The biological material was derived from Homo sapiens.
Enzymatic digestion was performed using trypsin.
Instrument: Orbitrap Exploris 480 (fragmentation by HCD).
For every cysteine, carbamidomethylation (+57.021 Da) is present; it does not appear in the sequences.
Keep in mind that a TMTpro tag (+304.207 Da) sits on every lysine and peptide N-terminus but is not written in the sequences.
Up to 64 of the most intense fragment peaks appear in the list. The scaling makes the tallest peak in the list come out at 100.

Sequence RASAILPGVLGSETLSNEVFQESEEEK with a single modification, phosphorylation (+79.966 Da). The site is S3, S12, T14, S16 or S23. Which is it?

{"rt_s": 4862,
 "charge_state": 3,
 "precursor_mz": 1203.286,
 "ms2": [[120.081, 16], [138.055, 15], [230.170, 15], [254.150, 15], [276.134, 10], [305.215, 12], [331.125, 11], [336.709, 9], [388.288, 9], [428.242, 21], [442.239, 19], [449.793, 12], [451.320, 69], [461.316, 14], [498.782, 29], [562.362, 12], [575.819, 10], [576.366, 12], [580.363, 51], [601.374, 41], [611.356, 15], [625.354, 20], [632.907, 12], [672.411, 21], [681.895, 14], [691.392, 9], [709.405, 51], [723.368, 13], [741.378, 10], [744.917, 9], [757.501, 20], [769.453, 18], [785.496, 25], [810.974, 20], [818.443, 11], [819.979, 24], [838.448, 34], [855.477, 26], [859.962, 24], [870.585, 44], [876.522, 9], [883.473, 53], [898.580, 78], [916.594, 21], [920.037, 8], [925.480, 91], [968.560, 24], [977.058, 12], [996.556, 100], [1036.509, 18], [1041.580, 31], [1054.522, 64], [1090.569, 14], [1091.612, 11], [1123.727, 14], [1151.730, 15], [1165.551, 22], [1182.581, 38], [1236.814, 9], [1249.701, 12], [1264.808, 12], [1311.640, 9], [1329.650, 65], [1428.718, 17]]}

S3 accounts for b6(2+) at 498.782, b5 at 883.473 and b6 at 996.556, which S12 cannot do. S3, not T14, is consistent with b6(2+) at 498.782, b5 at 883.473 and b6 at 996.556. Looking at b6(2+) at 498.782, b5 at 883.473 and b6 at 996.556, the match is with S3, not with S16. The site turns out to be S3: RAS[Phospho]AILPGVLGSETLSNEVFQESEEEK.

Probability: 0.99
Peak assignments: 120.081 imm. F; 254.150 int. PGV; 276.134 int. FQ; 305.215 intact tag; 331.125 int. SNE; 336.709 b4-H3PO4(2+); 442.239 b5(2+); 449.793 b6-H3PO4(2+); 451.320 y1; 461.316 b1; 498.782 b6(2+); 575.819 b8(2+); 576.366 b9-H3PO4(2+); 580.363 y2; 601.374 b3-H3PO4; 625.354 b9(2+); 632.907 b10-H3PO4(2+); 672.411 b4-H3PO4; 681.895 b10(2+); 691.392 y3-H2O; 709.405 y3; 744.917 b12-H2O(2+); 769.453 b13-H3PO4(2+); 785.496 b5-H3PO4; 818.443 b13(2+); 819.979 b14-H3PO4(2+); 838.448 y4; 855.477 a5; 859.962 b14-H2O(2+); 876.522 b15-H3PO4(2+); 883.473 b5; 898.580 b6-H3PO4; 920.037 b16-H3PO4(2+); 925.480 y5; 968.560 a6; 977.058 b17-H3PO4(2+); 996.556 b6; 1036.509 y6-H2O; 1041.580 b18-H3PO4(2+); 1054.522 y6; 1090.569 b18(2+); 1151.730 b9-H3PO4; 1165.551 y7-NH3; 1182.581 y7; 1249.701 b9; 1264.808 b10-H3PO4; 1311.640 y8-H2O; 1329.650 y8; 1428.718 y9